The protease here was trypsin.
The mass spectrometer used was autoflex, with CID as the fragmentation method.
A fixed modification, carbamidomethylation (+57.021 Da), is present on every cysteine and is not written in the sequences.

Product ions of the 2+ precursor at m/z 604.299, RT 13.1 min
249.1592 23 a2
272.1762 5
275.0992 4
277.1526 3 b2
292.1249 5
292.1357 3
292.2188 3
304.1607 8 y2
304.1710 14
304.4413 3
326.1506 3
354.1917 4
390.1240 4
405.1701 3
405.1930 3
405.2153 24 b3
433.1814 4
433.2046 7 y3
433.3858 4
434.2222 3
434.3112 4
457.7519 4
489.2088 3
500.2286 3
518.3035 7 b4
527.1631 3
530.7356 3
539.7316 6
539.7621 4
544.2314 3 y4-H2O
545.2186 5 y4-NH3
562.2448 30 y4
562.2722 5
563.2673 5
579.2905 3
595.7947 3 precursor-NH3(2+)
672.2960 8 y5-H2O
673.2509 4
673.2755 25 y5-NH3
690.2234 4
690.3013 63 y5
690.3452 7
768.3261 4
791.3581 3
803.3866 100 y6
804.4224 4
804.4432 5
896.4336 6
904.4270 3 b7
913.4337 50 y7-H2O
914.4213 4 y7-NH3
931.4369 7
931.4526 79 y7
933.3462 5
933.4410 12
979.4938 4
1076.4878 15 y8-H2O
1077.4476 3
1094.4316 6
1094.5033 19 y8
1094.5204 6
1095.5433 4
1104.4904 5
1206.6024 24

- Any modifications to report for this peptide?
  Nope.

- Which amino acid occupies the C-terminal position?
  The residue is arginine (R).

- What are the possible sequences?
  LYQLQEEER
Posterior probability: 99%

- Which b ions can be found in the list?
  b2, b3, b4 and b7.

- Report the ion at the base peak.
  What appears at m/z 803.3866 is y6, namely the last 6 residues (LQEEER), charge 1+.

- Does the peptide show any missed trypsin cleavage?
  None present.

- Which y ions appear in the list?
  y2, y3, y4, y5, y6, y7 and y8.